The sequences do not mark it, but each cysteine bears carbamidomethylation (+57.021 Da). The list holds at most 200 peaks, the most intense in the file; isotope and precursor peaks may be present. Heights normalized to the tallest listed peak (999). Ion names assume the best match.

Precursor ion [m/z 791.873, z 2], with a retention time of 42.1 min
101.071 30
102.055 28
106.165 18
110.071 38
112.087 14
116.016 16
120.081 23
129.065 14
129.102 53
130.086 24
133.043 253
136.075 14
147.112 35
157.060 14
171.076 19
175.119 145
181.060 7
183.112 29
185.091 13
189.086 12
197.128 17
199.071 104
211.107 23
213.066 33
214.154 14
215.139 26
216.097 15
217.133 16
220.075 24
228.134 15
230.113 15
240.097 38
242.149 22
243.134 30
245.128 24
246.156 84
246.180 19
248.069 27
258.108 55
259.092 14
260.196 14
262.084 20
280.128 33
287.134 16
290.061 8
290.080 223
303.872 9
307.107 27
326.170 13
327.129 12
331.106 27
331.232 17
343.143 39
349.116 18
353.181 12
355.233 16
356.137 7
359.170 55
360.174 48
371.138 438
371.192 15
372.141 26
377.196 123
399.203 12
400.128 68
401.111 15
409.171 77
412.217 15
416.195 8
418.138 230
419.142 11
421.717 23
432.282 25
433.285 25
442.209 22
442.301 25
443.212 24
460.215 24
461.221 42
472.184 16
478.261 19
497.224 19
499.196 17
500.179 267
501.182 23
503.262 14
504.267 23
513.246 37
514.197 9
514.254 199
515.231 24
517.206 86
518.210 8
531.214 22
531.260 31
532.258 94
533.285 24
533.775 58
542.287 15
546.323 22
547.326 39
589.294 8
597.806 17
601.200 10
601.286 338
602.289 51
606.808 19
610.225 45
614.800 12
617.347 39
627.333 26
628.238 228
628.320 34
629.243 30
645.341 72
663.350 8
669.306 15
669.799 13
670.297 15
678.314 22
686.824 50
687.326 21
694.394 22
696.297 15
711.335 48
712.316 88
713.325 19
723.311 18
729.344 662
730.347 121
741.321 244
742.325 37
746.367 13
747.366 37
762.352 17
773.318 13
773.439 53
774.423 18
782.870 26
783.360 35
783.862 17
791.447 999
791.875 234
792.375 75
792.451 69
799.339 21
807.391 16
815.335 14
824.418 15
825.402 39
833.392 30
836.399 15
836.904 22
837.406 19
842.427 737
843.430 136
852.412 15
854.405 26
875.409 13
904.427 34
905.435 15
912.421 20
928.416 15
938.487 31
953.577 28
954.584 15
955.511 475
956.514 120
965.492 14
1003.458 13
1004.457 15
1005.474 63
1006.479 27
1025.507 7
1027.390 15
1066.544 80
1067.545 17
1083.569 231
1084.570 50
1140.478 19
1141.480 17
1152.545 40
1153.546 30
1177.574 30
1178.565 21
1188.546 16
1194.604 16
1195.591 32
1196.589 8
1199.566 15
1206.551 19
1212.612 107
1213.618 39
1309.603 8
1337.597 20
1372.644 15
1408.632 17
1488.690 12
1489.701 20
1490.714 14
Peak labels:
- 101.071: imm Q
- 102.055: imm E
- 110.071: imm H
- 112.087: imm R-NH3
- 133.043: imm C(cam)
- 175.119: y1
- 183.112: a2
- 211.107: b2
- 214.154: internal-QL-CO
- 216.097: internal-QS
- 230.113: internal-EQ-CO
- 240.097: internal-EQ-H2O
- 242.149: internal-QL
- 246.156: y2
- 258.108: internal-EQ
- 262.084: internal-CE-CO
- 290.080: internal-CE
- 343.143: a3
- 353.181: internal-EQL-H2O
- 355.233: internal-QLI
- 356.137: internal-SHM
- 371.138: b3
- 371.192: internal-EQL
- 372.141: b3 13C
- 377.196: y3
- 400.128: internal-CEQ-H2O
- 418.138: internal-CEQ
- 419.142: internal-CEQ 13C
- 421.717: y7 2+
- 472.184: a4
- 478.261: y8 2+
- 497.224: y4-NH3
- 500.179: b4
- 501.182: b4 13C
- 514.254: y4
- 517.206: internal-VCEQ
- 518.210: internal-VCEQ 13C
- 533.285: y9-H2O 2+
- 533.775: y9-NH3 2+
- 542.287: y9 2+
- 597.806: y10-H2O 2+
- 601.286: y5
- 602.289: y5 13C
- 606.808: y10 2+
- 610.225: b5-H2O
- 628.238: b5
- 629.243: b5 13C
- 669.306: b11 2+
- 678.314: y11-NH3 2+
- 686.824: y11 2+
- 687.326: y11 2+ 13C
- 711.335: y6-H2O
- 712.316: y6-NH3
- 713.325: a6
- 723.311: b6-H2O
- 729.344: y6
- 730.347: y6 13C
- 741.321: b6
- 742.325: b6 13C
- 782.870: precursor-H2O 2+
- 783.360: precursor-NH3 2+
- 783.862: precursor-NH3 2+ 13C
- 791.875: precursor 2+
- 792.375: precursor 2+ 13C
- 824.418: y7-H2O
- 825.402: y7-NH3
- 836.399: b7-H2O
- 842.427: y7
- 843.430: y7 13C
- 854.405: b7
- 938.487: y8-NH3
- 955.511: y8
- 956.514: y8 13C
- 1066.544: y9-NH3
- 1067.545: y9-NH3 13C
- 1083.569: y9
- 1084.570: y9 13C
- 1178.565: a10
- 1188.546: b10-H2O
- 1194.604: y10-H2O
- 1195.591: y10-NH3
- 1196.589: y10-NH3 13C
- 1206.551: b10
- 1212.612: y10
- 1213.618: y10 13C
- 1309.603: a11
- 1337.597: b11
- 1372.644: y11
- 1408.632: b12
Best candidate: [-17.0265]-QVCEQLIQSHMAR
How sure: 0.99
PTMs: cyclisation to pyroglutamate on the N-terminus
Molecular formula: C65H107N21O21S2
Calculated monoisotopic mass: 1581.7392 Da
Intensity explained: 67%
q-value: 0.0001
Taxon: Homo sapiens
Observed mass: 1581.731 Da
Order not fixed by the main ion series: Q1-V2

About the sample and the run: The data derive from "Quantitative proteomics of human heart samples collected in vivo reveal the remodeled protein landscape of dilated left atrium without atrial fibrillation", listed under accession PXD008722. The specimen is from Homo sapiens. Recorded for this sample: material: right atrium biopsy; clinical group: mitral valve regurgitation; fraction: 4. Protease for the digest: trypsin. These are HCD spectra acquired on Q Exactive.